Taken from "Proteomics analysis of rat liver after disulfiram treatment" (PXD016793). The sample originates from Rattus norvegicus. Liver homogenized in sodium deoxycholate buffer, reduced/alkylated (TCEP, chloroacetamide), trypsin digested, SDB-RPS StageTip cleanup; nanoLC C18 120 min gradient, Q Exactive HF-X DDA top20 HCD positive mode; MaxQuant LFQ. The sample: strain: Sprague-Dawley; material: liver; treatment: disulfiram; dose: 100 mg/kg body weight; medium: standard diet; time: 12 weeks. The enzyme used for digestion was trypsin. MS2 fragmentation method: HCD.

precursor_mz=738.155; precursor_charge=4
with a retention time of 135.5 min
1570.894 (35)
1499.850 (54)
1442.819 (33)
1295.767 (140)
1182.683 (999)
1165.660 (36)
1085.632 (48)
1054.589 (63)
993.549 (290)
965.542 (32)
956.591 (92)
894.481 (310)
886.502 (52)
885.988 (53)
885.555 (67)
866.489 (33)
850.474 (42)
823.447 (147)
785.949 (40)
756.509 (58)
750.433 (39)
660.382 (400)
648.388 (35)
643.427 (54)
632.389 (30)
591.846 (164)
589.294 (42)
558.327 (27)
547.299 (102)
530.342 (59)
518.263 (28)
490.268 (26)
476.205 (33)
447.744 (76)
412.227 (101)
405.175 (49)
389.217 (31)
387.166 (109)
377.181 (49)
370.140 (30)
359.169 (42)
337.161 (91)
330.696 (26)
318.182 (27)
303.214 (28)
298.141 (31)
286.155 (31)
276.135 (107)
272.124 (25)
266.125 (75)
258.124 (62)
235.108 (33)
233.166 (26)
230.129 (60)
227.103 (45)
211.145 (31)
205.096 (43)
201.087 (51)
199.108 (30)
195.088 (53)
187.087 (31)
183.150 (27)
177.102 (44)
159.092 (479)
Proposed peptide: GHAAPILYAVWAEAGFLPEAELLNLRK
Conf.: 99%
Modifications: none; Theoretical neutral mass: 2948.5912 Da; Backbone bonds with an ion: 21 of 26; Organism: Rattus norvegicus; Observed mass: 2948.591 Da; Stretches of unproven order: G1-H2, P5-I6, G15-F16, N24-L25, R26-K27
Marked peaks: W immonium at 159.092, int. GF-CO at 177.102, int. PI-CO at 183.150, b2 at 195.088, int. PE-CO at 199.108, int. AE at 201.087, int. GF at 205.096, int. PI at 211.145, int. PE at 227.103, int. WA-CO at 230.129, int. YA at 235.108, int. WA at 258.124, b3 at 266.125, int. AEA at 272.124, int. AGF at 276.135, int. VW at 286.155, int. PEA at 298.141, y2 at 303.214, int. GFL at 318.182, b7++ at 330.696, b4 at 337.161, int. WAE at 387.166, int. AGFL at 389.217, int. EAGF at 405.175, b8++ at 412.227, b9++ at 447.744, y4 at 530.342, b6 at 547.299, int. PILYA at 558.327, y10++ at 591.846, a7 at 632.389, y5 at 643.427, y11++ at 648.388, b7 at 660.382, y13++ at 750.433, y6 at 756.509, y14++ at 785.949, b8 at 823.447, y15++ at 850.474, a9 at 866.489, y7 at 885.555, y16++ at 885.988, b9 at 894.481, y8 at 956.591, b10 at 993.549, y9 at 1085.632, y10-NH3 at 1165.660, y10 at 1182.683, y11 at 1295.767, y13 at 1499.850, y14 at 1570.894